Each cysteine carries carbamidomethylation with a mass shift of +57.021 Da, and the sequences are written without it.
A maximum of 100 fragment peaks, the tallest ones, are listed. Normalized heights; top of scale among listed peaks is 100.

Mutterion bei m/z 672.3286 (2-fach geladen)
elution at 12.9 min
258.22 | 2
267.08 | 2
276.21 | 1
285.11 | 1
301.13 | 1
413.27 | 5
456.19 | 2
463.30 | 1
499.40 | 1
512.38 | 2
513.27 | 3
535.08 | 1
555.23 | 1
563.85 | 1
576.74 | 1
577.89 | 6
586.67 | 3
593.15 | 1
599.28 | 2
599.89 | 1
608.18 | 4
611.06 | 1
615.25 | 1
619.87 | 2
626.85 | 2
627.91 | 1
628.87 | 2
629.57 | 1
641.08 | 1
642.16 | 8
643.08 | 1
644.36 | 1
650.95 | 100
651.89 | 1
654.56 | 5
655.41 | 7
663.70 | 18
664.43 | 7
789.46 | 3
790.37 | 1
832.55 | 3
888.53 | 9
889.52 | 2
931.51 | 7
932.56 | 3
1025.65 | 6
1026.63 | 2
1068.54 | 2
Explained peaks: -
Proposed peptide: none found
Observed mass: 1342.643 Da

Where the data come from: The sample was sourced from Bacillus subtilis subsp. subtilis str. 168. The sample: strain: 168 trp+; material: cells; extract: Lys-C digest; method: LTQ Orbitrap Elite, CID. The technique used to fragment the peptides was CID. Expect fragment mass errors of up to 0.5 m/z.